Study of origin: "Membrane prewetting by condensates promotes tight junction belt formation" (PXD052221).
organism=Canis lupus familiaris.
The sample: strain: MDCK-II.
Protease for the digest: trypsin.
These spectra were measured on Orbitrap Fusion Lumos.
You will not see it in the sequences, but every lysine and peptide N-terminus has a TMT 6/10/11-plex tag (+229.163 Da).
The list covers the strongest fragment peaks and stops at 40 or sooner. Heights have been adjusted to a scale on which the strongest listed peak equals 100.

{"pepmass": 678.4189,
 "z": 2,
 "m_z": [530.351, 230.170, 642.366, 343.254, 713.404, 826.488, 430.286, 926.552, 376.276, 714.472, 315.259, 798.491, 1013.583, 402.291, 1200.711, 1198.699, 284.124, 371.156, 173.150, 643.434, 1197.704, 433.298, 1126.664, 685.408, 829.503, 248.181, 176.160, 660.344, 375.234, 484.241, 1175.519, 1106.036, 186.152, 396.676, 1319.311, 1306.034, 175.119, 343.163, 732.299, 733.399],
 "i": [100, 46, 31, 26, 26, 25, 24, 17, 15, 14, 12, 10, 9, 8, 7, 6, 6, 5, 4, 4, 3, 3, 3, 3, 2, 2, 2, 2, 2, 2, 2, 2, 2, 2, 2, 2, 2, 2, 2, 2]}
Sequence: LSPDAIPGK
Posterior probability: 99%
PTMs: only the fixed ones
Error: +0.5 ppm
Precursor neutral mass: 1354.823 Da
Order not shown by the fragments: none
Ion assignments: 230.170 = whole tag, 284.124 = int. PDA, 315.259 = a1, 343.254 = b1, 371.156 = int. SPDA, 376.276 = y1, 402.291 = a2, 430.286 = b2, 433.298 = y2, 530.351 = y3, 642.366 = b4, 643.434 = y4, 685.408 = a5, 713.404 = b5, 714.472 = y5, 798.491 = a6, 826.488 = b6, 829.503 = y6, 926.552 = y7, 1013.583 = y8